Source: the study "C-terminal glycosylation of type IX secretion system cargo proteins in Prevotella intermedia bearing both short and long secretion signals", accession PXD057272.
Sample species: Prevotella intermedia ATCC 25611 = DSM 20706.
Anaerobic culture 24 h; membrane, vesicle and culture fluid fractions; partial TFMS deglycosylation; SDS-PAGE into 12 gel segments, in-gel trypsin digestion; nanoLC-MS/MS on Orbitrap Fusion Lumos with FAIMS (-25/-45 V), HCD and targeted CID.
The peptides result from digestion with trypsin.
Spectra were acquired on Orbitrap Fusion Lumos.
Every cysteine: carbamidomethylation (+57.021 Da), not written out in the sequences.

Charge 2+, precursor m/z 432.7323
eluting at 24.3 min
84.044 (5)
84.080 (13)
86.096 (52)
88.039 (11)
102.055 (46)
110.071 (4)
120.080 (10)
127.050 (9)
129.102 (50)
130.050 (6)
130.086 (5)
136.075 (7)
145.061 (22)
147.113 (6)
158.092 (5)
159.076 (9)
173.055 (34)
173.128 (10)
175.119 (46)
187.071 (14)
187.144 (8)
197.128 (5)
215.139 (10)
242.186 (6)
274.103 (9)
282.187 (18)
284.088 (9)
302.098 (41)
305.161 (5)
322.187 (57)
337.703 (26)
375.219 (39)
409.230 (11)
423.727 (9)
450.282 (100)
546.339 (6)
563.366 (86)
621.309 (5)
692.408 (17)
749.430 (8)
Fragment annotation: Imm-E-18 84.044, Imm-K-17 84.080, Imm-L/I 86.096, a1 88.039, Imm-E 102.055, Imm-F 120.080, a2 145.061, y1-17 158.092, int. GE-28 159.076, b2 173.055, y1 175.119, int. GE 187.071, int. IK 242.186, a3 274.103, y4^2 282.187, b3-18 284.088, b3 302.098, y2-17 305.161, y2 322.187, y5-18^2 337.703, y6^2 375.219, p-18^2 423.727, y3 450.282, y4-17 546.339, y4 563.366, y5 692.408, y6 749.430
Candidates:
#1 DGEIKFR - 0.99
Mods: none
Theoretical neutral mass: 863.4501 Da
Precursor error: -0.1 ppm
Bond coverage: 6 of 6
Neutral mass: 863.450 Da